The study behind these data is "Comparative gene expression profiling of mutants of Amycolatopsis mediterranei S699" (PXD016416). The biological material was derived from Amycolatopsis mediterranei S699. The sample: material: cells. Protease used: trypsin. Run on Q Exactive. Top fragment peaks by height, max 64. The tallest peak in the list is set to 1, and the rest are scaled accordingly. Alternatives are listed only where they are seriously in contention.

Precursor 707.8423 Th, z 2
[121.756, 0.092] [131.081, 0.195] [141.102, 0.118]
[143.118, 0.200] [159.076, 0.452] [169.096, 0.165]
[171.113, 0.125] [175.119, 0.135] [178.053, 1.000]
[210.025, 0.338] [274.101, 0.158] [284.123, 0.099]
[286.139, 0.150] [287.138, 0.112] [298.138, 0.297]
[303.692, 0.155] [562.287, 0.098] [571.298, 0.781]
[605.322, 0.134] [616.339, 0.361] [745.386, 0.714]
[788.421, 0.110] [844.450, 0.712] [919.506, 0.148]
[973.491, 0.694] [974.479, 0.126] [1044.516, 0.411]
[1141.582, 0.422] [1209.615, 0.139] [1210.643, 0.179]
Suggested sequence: SADPAEVEQEALR
Assignment confidence: secure, 99%
Molecular formula: C58H95N17O24; Calculated monoisotopic mass: 1413.6736 Da; Error: -2.5 ppm; Bond coverage: 8 of 12; Protein: Circadian input-output histidine kinase CikA (RAM_34820, A0A9R0P368); Measured neutral mass: 1413.670 Da; Stretches of unproven order: S1-A2, Q9-L12
Ion assignments: 175.119 y1 | 616.339 y5 | 745.386 y6 | 844.450 y7 | 973.491 y8 | 1044.516 y9 | 1141.582 y10 | 571.298 y10++ | 159.076 b2 | 274.101 b3 | 562.287 y10-H2O++ | 131.081 a2 | 141.102 int PA-CO | 169.096 int PA | 284.123 int ADP | 298.138 int PAE